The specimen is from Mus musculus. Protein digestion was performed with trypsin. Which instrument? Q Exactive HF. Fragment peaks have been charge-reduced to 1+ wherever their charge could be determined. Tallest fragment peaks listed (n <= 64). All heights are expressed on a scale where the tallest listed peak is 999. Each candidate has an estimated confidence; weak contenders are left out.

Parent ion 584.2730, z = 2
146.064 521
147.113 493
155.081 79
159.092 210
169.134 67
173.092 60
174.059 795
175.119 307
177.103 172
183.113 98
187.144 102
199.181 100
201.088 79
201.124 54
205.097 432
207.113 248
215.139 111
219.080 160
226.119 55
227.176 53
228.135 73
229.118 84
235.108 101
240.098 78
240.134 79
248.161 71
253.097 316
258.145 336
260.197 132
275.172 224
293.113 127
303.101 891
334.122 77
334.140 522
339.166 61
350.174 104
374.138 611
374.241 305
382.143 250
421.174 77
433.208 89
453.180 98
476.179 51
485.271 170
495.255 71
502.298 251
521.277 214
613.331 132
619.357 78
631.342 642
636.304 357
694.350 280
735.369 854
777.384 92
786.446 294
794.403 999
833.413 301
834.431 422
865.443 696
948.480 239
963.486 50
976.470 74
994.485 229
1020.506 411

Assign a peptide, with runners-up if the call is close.
[+42.0106]-MEAYEQVQK - 99%

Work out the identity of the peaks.
  147.11 y1
  275.17 y2
  374.24 y3
  502.30 y4
  631.34 y5
  794.40 y6
  865.44 y7
  994.49 y8
  174.06 b1
  303.10 b2
  374.14 b3
  258.15 y2-NH3
  485.27 y4-NH3
  613.33 y5-H2O
  777.38 y6-NH3
  976.47 y8-H2O
  146.06 a1
  173.09 internal EA-CO
  201.09 internal EA
  207.11 internal AY-CO
  228.14 internal QV
  235.11 internal AY
  293.11 internal YE
  421.17 internal YEQ